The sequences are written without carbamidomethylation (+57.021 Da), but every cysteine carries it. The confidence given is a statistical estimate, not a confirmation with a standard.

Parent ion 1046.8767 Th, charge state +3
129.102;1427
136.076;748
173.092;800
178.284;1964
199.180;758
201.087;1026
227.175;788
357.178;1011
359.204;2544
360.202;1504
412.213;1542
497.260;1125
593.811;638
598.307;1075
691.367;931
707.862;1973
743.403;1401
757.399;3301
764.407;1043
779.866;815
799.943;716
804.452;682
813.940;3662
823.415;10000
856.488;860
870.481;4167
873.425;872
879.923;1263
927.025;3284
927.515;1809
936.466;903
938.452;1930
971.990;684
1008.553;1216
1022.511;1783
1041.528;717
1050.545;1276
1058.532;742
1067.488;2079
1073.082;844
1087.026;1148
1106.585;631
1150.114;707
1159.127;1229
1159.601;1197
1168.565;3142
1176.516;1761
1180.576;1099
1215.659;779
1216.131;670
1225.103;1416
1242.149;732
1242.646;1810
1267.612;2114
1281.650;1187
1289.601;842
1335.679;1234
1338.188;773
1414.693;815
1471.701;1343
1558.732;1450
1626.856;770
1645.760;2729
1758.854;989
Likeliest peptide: LGGELWGVDIPLKQLMVIGMDVYHDPSR (strong)
Formula: C142H224N36O40S2
Calculated monoisotopic mass: 3137.6042 Da
Mass error: +1.3 ppm
Explained intensity: 13%
Backbone bonds with an ion: 7 of 27
Protein match: Piwi-like protein 2 (Piwil2, Q8CDG1)
Location: 723-750
Organism: Mus musculus
Order taken from the database: L1-E4, L5-W6, G7-D9, I10-V17, G19-D21, V22-D25, P26-R28
What each peak is:
| m/z | ion |
|---|---|
| 359.204 | y3 |
| 1242.646 | y22^2 iso1 |
| 1176.516 | y10 |
| 357.178 | b4 |
| 936.466 | y16-17^2 |
| 873.425 | y7 |
| 1289.601 | y11 |
| 136.076 | Y immonium |
| 1242.149 | y22^2 |
| 1041.528 | y18-17^2 |
| 1106.585 | y19^2 |

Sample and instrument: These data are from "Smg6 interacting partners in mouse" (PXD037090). Sample species: Mus musculus. Proteins were cut into peptides with trypsin. Fragmentation was carried out by HCD, with LTQ Orbitrap Elite as the instrument.